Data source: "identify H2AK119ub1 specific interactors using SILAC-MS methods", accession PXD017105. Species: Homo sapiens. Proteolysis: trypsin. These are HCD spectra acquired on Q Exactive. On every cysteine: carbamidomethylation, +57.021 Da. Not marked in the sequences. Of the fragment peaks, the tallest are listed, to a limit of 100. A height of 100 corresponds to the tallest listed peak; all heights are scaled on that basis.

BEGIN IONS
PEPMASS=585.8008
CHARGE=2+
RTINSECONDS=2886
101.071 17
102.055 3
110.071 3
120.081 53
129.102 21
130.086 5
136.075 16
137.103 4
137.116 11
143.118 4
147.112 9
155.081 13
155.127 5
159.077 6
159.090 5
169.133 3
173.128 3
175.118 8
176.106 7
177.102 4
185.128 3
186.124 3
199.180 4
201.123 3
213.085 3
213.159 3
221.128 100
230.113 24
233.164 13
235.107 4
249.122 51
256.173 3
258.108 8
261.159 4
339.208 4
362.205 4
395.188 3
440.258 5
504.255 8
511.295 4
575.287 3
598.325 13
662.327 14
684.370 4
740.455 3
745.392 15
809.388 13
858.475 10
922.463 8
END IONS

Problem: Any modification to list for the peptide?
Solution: Yes. Present: oxidation on M8 and a heavy SILAC label on K10.

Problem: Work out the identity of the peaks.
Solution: 155.127 is y1+ +K(+8), 256.173 is y2+ +T, 504.255 is y4+ +TM(ox), 575.287 is y5+ +A, 662.327 is y6+ +S, 809.388 is y7+ +F, 922.463 is y8+ +L, 249.122 is b2+ +TF, 362.205 is b3+ +L, 137.116 is y1-H2O+, 339.208 is y3-CH4SO+, 440.258 is y4-CH4SO+, 511.295 is y5-CH4SO+, 598.325 is y6-CH4SO+, 745.392 is y7-CH4SO+, 858.475 is y8-CH4SO+, 221.128 is a2+, 159.077 is internal-SA, 233.164 is internal-FL-CO, 235.107 is internal-FS, 261.159 is internal-FL, 120.081 is immonium F

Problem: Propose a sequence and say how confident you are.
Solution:
#1 TFLFSATM(ox)TK(+8) 0.99

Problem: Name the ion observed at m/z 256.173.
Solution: At m/z 256.173: y2+, corresponding to the last 2 residues (TK), charge 1+.

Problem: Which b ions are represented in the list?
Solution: b2 and b3.